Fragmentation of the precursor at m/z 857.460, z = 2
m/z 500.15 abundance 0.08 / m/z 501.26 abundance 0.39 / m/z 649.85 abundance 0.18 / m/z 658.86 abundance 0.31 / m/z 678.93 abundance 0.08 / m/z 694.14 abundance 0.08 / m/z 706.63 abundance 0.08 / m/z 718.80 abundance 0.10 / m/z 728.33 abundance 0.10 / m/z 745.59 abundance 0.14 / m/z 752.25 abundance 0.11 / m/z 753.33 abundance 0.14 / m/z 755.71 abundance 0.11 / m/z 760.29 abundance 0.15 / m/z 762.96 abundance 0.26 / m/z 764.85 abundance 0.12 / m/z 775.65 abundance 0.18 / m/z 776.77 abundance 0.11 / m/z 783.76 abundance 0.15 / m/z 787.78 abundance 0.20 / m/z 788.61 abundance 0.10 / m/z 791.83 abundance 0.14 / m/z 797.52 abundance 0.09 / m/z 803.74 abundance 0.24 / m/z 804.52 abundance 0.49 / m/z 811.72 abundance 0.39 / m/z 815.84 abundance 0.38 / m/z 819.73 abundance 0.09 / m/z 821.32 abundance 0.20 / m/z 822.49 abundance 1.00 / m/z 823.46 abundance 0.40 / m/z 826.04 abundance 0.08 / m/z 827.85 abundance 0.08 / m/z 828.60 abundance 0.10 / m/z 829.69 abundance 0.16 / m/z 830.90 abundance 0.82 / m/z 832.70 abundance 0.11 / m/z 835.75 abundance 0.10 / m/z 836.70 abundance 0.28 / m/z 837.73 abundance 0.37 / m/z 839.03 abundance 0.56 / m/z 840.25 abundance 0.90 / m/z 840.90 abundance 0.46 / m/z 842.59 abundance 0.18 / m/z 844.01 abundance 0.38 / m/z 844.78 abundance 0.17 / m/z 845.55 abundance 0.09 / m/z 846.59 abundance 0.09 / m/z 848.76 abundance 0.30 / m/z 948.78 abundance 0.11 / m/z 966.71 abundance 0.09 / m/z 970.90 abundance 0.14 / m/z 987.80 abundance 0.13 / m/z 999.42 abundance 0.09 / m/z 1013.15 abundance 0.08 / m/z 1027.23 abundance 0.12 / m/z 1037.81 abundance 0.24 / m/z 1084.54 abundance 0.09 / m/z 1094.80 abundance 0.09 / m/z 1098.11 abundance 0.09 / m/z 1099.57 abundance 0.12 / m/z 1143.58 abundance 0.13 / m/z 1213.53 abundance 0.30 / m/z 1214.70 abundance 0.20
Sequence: unidentified

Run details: Cleaved with trypsin. Fragmentation used: CID. Fragment m/z values are accurate only to about 0.5.